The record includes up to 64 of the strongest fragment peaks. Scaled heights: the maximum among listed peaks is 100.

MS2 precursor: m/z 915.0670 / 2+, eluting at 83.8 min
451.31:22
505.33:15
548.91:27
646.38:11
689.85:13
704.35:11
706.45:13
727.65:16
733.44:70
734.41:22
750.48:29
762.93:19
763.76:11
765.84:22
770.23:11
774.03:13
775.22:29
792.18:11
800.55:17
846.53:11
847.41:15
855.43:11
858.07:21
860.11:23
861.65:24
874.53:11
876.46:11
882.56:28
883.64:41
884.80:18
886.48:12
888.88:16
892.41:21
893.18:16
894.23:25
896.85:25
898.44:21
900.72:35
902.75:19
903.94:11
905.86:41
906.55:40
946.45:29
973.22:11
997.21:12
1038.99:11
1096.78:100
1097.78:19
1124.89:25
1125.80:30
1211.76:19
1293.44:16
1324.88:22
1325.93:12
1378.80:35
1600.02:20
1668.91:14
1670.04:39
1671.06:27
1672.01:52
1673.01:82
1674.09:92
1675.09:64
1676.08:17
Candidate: [TMTpro]-AEIDNVK[TMTpro]K[TMTpro]
Confidence in the match: 0.99
PTMs: a TMTpro tag on the N-terminus, a TMTpro tag on K7 and a TMTpro tag on K8
Molecular formula: C63[13C]21H144N14[15N]6O23
Calculated monoisotopic mass: 1828.1240 Da
Error: -2.5 ppm
Intensity explained: 32%
Bond coverage: 7 of 7
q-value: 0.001
Source protein: Keratin, type II cytoskeletal 5 (KRT5, P13647)
Protein's organism: Homo sapiens
Ions assigned: y1 451.31; b2 505.33; y4^2 548.91; y7^2 727.65; b4 733.44; b4+i 734.41; b5 847.41; y2 883.64; y2+i 884.80; prec-H2O^2 905.86; b6 946.45; y4 1096.78; y4+i 1097.78; y5 1211.76; y6 1324.88; y6+i 1325.93; b7 1378.80

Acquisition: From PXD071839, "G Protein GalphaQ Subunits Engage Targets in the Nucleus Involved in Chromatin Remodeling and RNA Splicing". The sample comes from Homo sapiens. Sample details: strain: HEK293A; material: cells; extract: streptavidin pulldown of biotinylated proteins; multiplexed conditions: Galphaq(Q209L)-TurboID, Galphaq(wild type)-TurboID, TurboID-CaaX control. Protein digestion was performed with trypsin. The mass spectrometer used was Orbitrap Fusion, with CID as the fragmentation method. Low-resolution MS/MS; allow 0.5 m/z on fragment masses.